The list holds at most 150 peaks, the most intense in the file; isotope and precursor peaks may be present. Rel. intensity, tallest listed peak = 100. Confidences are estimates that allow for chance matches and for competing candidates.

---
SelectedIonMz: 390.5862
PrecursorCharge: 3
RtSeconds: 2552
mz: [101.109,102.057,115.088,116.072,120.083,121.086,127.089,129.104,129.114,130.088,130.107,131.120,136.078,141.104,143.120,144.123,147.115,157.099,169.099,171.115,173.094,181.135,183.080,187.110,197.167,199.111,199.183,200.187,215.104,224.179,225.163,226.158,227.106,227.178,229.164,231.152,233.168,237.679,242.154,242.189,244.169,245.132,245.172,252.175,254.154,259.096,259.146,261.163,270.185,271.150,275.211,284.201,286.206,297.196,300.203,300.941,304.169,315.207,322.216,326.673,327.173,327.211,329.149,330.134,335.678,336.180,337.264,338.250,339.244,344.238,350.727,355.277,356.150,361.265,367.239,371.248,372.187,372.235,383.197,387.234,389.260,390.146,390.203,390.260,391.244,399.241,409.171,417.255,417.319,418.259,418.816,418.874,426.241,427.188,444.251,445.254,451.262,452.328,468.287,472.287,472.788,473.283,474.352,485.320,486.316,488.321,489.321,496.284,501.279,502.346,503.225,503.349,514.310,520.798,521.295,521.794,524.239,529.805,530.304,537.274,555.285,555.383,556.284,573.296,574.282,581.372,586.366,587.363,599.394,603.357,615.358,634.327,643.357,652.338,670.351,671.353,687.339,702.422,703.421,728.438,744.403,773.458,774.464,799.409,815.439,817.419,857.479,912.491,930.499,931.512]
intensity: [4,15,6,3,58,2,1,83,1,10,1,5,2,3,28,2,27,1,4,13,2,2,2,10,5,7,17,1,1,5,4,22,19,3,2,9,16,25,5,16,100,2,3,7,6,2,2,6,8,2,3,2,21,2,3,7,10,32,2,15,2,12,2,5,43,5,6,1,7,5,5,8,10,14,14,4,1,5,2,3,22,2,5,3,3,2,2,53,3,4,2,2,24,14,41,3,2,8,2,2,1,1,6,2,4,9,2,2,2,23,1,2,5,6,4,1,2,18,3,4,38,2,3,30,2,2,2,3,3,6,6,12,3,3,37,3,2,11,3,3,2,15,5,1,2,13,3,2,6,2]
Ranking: {"LLGIAVDNVKK": "90%"}
Modified residues: none
Elemental formula: C53H96N14O15
Calculated mass: 1168.7180 Da
Bond coverage: 8 of 10
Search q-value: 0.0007
Observed mass: 1168.737 Da
Residues whose order the peaks leave open: N8-V9
Identified fragments: 129.104 y1-H2O+, 147.115 y1+, 199.183 a2+, 773.458 y7+, 702.422 y6+, 130.088 y1-NH3+, 488.321 y4+, 603.357 y5+, 774.464 y7+ isotope, 101.109 K immonium, 387.234 y7++, 227.178 b2+, 275.211 y2+, 703.421 y6+ isotope, 489.321 y4+ isotope, 284.201 b3+, 472.287 y9++, 200.187 a2+ isotope, 130.107 y1-H2O+ isotope, 472.788 y9++ isotope
Apparently also in the isolation window: IKLFPEEAPK, charge 3, m/z 391.23; its peaks: 242.189 b2+, 244.169 y2+, 315.207 y3+, 355.277 b3+, 444.251 y4+, 502.346 b4+, 573.296 y5+, 599.394 b5+, 670.351 y6+, 728.438 b6+, 817.419 y7+, 930.499 y8+

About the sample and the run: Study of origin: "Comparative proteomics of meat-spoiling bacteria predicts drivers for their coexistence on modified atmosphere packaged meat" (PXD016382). Sample conditions: material: bacterial cells; medium: meat simulation medium; time: exponential growth phase. Enzyme: trypsin. These are HCD spectra acquired on Q Exactive HF-X.